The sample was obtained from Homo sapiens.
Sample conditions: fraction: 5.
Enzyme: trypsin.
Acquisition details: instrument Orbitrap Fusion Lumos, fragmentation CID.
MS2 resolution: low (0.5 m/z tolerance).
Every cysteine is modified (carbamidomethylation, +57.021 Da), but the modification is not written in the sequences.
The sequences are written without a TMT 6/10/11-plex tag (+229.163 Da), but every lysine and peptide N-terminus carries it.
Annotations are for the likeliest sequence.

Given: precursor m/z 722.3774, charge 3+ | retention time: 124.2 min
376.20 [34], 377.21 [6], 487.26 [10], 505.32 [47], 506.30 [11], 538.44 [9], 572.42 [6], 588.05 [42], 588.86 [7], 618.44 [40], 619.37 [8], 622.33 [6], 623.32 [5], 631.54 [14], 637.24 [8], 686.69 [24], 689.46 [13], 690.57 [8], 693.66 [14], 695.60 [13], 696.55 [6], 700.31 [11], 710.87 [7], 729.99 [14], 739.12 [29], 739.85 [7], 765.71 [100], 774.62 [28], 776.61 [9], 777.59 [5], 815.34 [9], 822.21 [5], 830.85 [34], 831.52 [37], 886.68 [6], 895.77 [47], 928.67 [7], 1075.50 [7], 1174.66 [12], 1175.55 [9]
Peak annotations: 376.20 [y1 +K], 505.32 [y2 +E], 618.44 [y3 +L], 689.46 [y4 +A], 776.61 [y5 +S], 700.31 [b3 +CYF], 1075.50 [b6 +PMF], 538.44 [b6++], 1174.66 [b7 +V], 588.05 [b7++], 631.54 [b8++ +S], 695.60 [b9++ +Q], 739.12 [b10++ +S], 774.62 [b11++ +A], 830.85 [b12++ +L], 895.77 [b13++ +E], 622.33 [b8-H2O++], 729.99 [b10-H2O++], 765.71 [b11-H2O++], 487.26 [y7-H2O++ or y2-H2O], 377.21 [y1 iso1], 506.30 [y2 iso1], 777.59 [y5 iso1], 1175.55 [b7 iso1]
Assignment: CYFPMFVSQSALEK, probability 99%
Modifications: only the fixed ones | Chemical formula: C94[13C]8H155N19[15N]2O26S2 | Error: +0.0 ppm | Intensity explained: 77% | Cleavages seen: 9 of 13 | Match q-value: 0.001 | Stretches of unproven order: C1-F3, P4-F6